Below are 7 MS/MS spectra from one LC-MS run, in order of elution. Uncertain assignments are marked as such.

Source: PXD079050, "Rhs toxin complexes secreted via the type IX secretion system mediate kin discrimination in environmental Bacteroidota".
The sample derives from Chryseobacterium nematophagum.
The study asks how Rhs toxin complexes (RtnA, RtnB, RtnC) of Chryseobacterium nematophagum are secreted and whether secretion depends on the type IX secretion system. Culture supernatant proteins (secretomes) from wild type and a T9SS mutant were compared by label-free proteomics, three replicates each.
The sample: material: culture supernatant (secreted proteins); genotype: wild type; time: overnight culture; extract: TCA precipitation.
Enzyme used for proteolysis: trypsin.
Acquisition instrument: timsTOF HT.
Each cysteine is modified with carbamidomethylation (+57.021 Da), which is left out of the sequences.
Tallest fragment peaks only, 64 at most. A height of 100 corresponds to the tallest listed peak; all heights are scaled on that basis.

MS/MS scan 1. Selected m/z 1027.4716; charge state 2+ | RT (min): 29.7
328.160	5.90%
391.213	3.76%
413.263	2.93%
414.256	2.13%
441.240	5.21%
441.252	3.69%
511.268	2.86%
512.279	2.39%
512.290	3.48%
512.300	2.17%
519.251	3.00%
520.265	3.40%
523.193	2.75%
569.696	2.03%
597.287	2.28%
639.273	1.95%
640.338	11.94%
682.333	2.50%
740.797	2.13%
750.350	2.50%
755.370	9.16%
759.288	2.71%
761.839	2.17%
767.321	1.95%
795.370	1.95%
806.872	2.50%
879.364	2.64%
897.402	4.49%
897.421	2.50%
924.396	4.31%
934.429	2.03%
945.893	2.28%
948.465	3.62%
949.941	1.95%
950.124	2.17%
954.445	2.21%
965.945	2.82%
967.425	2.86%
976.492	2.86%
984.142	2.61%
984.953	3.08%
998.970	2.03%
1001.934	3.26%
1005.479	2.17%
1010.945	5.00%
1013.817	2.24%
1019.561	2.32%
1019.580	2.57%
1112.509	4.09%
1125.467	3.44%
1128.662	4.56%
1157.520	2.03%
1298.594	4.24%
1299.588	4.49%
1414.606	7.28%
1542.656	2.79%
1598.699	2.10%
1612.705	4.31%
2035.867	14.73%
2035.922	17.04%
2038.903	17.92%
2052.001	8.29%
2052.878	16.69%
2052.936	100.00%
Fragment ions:
  328.160 b3
  441.240 b4
  512.279 b5
  519.251 y4
  640.338 b6
  682.333 y5
  755.370 b7
  795.370 b8-NH3
  897.402 y7
  924.396 b9-NH3
  1112.509 y9
  1612.705 y14
Proposed peptide: AQQIAQN(deam)GESQNTYEGWK with an M+1 precursor [favoured]

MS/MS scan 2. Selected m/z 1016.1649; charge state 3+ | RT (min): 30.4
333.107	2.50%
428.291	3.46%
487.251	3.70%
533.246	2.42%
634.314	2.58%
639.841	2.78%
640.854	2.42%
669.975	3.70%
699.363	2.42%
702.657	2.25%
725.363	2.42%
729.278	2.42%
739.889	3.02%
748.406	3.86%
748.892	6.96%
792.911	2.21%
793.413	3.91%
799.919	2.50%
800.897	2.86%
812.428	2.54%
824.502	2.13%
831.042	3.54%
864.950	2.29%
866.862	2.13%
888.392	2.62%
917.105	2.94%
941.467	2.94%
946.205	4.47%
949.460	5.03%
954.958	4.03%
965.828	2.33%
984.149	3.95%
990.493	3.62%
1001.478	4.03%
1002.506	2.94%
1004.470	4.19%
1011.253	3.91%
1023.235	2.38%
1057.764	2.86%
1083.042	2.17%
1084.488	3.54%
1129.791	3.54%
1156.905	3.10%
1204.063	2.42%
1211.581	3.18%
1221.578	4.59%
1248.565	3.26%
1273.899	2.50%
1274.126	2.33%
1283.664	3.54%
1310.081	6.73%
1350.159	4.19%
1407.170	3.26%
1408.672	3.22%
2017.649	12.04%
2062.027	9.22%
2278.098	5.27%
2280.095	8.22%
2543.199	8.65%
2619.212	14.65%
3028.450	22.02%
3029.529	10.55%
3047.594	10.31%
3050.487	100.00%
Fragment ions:
  428.291 b4
  487.251 y5-NH3
  640.854 b12²⁺
  739.889 b14-H2O²⁺
  748.892 b14²⁺
  824.502 b8
  941.467 b19-H2O²⁺
  949.460 y27³⁺
  1221.578 b23²⁺
  1248.565 y11
  1310.081 y25²⁺
  1350.159 b26²⁺
  1407.170 b27²⁺
  2543.199 b24
  2619.212 y25
Proposed peptide: VTVKPNGKPVMEN(deam)TSGASTYTDYTGVNSK [uncertain] / VTVKPN(deam)GKPVMENTSGASTYTDYTGVNSK [outside chance]

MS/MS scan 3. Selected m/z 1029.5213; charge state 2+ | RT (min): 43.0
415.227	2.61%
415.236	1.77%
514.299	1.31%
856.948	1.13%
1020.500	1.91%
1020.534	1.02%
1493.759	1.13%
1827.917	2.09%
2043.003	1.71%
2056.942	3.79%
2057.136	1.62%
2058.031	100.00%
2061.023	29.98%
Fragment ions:
  415.227 y4
  514.299 y5
  856.948 y15²⁺
  1020.500 precursor-H2O²⁺
  1827.917 y16
  2058.031 precursor
Proposed peptide: MVDWQ(deam)DGEEKVIIVGPNK [uncertain]

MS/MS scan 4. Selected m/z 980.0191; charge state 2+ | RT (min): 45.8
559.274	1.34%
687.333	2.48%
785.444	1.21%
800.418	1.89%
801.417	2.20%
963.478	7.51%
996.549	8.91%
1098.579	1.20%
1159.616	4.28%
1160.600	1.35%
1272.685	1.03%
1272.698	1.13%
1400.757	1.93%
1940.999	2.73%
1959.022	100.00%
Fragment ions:
  559.274 b5
  687.333 b6
  800.418 b7
  963.478 b8
  996.549 y9
  1159.616 y10
  1272.698 y11
  1400.757 y12
  1959.022 precursor
Proposed peptide: SKDEVQLYPNPVSDVLR [probable]
Calculated monoisotopic mass: 1958.0109 Da
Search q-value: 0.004
Specificity: one end was not made by the enzyme

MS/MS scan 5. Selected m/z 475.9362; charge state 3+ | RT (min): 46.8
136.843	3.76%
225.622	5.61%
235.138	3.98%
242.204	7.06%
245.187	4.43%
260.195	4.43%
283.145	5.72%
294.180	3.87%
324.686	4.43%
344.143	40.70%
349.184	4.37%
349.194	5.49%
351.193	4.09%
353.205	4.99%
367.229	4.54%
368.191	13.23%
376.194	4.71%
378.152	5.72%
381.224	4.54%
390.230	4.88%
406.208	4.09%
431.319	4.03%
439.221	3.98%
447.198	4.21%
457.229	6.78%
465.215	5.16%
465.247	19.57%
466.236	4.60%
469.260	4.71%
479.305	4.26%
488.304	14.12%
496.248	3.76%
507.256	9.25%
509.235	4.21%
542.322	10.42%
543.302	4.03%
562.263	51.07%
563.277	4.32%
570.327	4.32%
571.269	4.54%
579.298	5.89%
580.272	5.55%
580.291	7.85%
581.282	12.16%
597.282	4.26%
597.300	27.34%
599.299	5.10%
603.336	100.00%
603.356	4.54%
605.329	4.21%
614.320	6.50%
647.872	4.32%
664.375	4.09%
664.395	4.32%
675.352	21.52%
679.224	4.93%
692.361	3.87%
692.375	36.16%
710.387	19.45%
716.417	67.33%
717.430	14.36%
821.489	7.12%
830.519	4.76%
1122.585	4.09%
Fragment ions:
  260.195 y2
  344.143 internal IDN(deam)
  457.229 internal IIDN(deam)
  465.247 b5-H2O
  466.236 b5-NH3
  488.304 y4
  579.298 b6-H2O
  580.272 b6-NH3
  597.300 b6
  603.336 y5
  692.375 b7-H2O
  710.387 b7
  716.417 y6
Proposed peptide: EGKPANIIDN(deam)ILK [probable]
Calculated monoisotopic mass: 1424.7875 Da
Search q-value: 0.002
Organism: Chryseobacterium nematophagum

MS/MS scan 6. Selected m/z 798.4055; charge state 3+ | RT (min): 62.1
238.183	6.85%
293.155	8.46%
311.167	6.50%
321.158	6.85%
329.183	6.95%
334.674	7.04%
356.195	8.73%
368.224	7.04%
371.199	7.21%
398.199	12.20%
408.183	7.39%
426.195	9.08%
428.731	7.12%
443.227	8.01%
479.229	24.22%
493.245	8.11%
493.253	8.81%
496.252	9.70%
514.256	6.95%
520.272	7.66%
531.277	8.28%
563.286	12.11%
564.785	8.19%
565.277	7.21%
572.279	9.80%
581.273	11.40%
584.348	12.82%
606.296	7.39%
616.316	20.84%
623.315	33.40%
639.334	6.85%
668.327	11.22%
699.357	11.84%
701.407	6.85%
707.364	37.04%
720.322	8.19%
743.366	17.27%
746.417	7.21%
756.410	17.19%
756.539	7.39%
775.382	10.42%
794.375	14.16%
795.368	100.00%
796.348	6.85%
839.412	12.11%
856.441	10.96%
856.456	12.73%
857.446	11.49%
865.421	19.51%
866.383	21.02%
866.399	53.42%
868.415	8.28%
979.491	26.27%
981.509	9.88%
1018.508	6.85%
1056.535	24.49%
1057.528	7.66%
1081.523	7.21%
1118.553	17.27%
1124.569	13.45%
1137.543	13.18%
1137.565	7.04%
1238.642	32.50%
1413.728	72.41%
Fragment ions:
  329.183 internal ASLG
  356.195 b4
  426.195 b5-NH3
  443.227 b5
  496.252 b6-H2O
  514.256 b6
  606.296 y5-NH3
  623.315 y5
  668.327 b8-H2O
  720.322 y6-H2O
  743.366 b9
  795.368 y7
  839.412 b10-NH3
  856.456 b10
  866.399 y8
  979.491 y9
  1056.535 b12
  1124.569 y24-NH3²⁺
  1137.543 y11
  1238.642 b14-H2O
Proposed peptide: QLGGSATAGLEASLGTLAGN(deam)FDSVR [probable]
Calculated monoisotopic mass: 2392.1870 Da
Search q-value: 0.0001

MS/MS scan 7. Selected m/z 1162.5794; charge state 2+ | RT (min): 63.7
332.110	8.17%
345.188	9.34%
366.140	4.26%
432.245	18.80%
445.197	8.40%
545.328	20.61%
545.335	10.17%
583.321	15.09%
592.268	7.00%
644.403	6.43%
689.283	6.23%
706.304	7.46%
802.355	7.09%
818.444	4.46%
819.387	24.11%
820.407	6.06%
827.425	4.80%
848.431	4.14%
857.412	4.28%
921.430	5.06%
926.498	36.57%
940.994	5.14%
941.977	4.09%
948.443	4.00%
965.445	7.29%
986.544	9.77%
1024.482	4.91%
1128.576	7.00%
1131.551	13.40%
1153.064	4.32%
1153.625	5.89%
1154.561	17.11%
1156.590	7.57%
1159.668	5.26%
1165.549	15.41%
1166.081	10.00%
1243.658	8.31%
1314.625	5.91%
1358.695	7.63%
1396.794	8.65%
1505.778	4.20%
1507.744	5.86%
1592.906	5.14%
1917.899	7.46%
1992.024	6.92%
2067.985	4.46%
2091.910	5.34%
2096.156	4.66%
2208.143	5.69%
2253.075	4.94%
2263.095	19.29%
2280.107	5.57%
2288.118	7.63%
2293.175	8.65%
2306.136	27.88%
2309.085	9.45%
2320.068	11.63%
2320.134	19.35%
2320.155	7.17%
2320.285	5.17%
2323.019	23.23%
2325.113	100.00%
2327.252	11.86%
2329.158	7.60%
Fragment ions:
  332.110 b3
  432.245 y4
  445.197 b4
  545.328 y5
  592.268 b5
  644.403 y6
  689.283 b6-NH3
  706.304 b6
  802.355 b7-NH3
  819.387 b7
  948.443 b8-H2O
  986.544 y10
  1358.695 y14
  1505.778 y15
Proposed peptide: SDEIFNIFNSGNN(deam)GGIVIGDLK [uncertain] / SDEIFNIFN(deam)SGNNGGIVIGDLK [outside chance]